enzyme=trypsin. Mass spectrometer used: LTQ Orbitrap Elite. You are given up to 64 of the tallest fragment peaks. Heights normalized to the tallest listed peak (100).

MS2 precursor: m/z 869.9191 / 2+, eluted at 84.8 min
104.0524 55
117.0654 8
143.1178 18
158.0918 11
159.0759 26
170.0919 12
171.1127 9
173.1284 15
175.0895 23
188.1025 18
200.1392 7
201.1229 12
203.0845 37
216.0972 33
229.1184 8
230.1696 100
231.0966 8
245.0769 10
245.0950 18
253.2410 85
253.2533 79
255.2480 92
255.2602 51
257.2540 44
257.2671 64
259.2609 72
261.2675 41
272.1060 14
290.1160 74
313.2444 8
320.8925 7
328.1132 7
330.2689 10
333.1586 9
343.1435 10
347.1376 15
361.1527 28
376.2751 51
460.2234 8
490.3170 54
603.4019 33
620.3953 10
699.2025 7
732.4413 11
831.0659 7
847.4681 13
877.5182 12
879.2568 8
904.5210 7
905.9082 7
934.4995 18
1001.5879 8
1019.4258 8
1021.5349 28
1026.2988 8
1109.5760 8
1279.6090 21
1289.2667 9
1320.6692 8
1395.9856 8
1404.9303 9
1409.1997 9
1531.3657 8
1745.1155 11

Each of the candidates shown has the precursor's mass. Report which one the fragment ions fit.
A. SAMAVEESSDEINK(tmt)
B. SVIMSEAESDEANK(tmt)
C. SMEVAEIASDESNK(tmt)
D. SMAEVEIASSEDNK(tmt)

A. Per candidate, the matched b and y ions number 12 for A, 2 for B, 2 for C and 4 for D.

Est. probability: 99%
Annotated peaks:
230.1696 intact tag
290.1160 b(3)
104.0524 Imm-M
490.3170 y(2)
376.2751 y(1)
603.4019 y(3)
1021.5349 y(7)
361.1527 b(4)
159.0759 b(2)
1279.6090 y(9)
934.4995 y(6)
272.1060 b(3)-H2O
847.4681 y(5)
732.4413 y(4)
343.1435 b(4)-H2O
333.1586 a(4)
460.2234 b(5)